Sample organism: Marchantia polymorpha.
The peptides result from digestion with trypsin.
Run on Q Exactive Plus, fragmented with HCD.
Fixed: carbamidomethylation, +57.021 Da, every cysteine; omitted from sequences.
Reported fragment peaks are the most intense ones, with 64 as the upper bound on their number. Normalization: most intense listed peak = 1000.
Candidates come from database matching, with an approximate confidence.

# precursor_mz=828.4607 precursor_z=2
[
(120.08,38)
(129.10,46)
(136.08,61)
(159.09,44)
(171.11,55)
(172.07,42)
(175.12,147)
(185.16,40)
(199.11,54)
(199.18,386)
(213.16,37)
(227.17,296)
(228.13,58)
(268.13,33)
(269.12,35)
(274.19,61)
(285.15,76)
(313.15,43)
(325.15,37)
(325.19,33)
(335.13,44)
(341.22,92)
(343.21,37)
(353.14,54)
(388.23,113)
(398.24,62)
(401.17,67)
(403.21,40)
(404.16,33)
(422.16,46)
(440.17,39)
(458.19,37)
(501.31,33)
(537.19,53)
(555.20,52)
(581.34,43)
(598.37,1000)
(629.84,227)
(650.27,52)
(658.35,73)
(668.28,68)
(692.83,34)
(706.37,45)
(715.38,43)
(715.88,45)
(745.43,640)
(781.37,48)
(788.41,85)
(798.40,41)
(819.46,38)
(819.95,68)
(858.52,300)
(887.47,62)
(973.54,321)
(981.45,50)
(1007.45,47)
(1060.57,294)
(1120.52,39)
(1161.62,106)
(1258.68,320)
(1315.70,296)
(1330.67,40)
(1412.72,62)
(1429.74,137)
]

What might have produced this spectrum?
* LLNGPTSDIFPINVR | firm, 99%

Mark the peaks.
120.08: immonium F | 171.11: internal PT-CO | 172.07: internal NG | 175.12: y1 | 199.11: internal PT | 199.18: a2 | 227.17: b2 | 228.13: internal LN | 269.12: internal NGP | 274.19: y2 | 285.15: internal LNG | 325.19: internal PIN | 341.22: b3 | 388.23: y3 | 398.24: b4 | 401.17: internal PTSD | 501.31: y4 | 581.34: y5-NH3 | 598.37: y5 | 629.84: y11 2+ | 658.35: y12 2+ | 706.37: y13-H2O 2+ | 715.38: y13 2+ | 715.88: y13 2+ isotope | 745.43: y6 | 781.37: b8-NH3 | 798.40: b8 | 819.46: precursor-H2O 2+ | 819.95: precursor-NH3 2+ | 858.52: y7 | 973.54: y8 | 1060.57: y9 | 1161.62: y10 | 1258.68: y11 | 1315.70: y12 | 1412.72: y13-NH3 | 1429.74: y13

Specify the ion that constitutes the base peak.
That's y5 at m/z 598.37, in other words the last 5 residues (PINVR), charge 1+.

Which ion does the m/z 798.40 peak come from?
The identity of the m/z 798.40 peak is b8: the first 8 residues (LLNGPTSD), charge 1+.

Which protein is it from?
Uncharacterized protein (MARPO_0108s0018, A0A2R6WCU2), residues 368 to 382.

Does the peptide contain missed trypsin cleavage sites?
No missed sites.